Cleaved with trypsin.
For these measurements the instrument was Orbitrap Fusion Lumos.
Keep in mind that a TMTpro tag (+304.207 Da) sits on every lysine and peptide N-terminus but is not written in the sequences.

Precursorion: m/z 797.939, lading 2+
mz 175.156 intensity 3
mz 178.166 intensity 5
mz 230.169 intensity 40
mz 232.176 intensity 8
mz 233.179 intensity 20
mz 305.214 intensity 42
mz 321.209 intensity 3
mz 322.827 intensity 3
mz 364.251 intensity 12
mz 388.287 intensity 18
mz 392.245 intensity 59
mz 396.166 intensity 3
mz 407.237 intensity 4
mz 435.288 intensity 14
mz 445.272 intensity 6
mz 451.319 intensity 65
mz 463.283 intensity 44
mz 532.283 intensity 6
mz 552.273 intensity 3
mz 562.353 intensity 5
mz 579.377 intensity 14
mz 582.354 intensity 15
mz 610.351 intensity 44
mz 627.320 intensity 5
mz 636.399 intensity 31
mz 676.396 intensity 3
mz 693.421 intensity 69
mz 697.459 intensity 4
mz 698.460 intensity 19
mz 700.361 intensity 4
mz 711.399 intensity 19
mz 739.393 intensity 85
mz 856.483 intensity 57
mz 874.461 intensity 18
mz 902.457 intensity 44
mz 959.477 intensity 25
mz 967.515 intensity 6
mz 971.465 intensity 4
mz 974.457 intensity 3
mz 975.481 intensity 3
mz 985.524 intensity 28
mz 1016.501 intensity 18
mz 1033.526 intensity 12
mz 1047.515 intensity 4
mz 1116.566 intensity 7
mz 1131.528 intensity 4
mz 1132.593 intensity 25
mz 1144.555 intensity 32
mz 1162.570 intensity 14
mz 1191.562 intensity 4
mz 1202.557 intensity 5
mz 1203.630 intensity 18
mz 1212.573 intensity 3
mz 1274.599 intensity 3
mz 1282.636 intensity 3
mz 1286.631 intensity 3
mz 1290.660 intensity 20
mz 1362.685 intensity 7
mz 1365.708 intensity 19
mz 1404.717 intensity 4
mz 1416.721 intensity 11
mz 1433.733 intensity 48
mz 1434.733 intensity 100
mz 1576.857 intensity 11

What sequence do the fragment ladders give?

Since the precursor at m/z 797.939 has charge 2+, its neutral mass is 1593.863 Da.

The y-ion series, read from the C-terminus, with a start of 19.018 (water plus a proton):
y1 451.319: +432.301 = K(+304.21)
y2 579.377: +128.058 = Q
y3 636.399: +57.022 = G
y4 693.421: +57.022 = G
y5 856.483: +163.062 = Y
y6 985.524: +129.041 = E
y7 1132.593: +147.069 = F
y8 1203.630: +71.037 = A
Between the last y ion and the whole peptide (MH+): 391.24 = S with the terminal +304.21

From a start of one proton (1.007), the b ions read from the N-terminal end:
b1 392.245: +391.238 = S with the terminal +304.21
b2 463.283: +71.038 = A
b3 610.351: +147.068 = F
b4 739.393: +129.042 = E
b5 902.457: +163.064 = Y
b6 959.477: +57.020 = G
b7 1016.501: +57.024 = G
b8 1144.555: +128.054 = Q
Last b ion to whole peptide (MH+, less water): 432.31 = K(+304.21)

Record: peptide SAFEYGGQK, matched; mass 1593.865 Da, calculated.

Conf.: near certain, 99%
Peak annotations:
tag ion	305.214
a1	364.251
b1	392.245
a2	435.288
b2-H2O	445.272
y1	451.319
b2	463.283
y2-NH3	562.353
y2	579.377
a3	582.354
b3	610.351
y3	636.399
y4-NH3	676.396
y4	693.421
a4	711.399
b4	739.393
y5	856.483
a5	874.461
b5	902.457
b6	959.477
y6-H2O	967.515
y6	985.524
b7	1016.501
a8	1116.566
y7	1132.593
b8	1144.555
y8	1203.630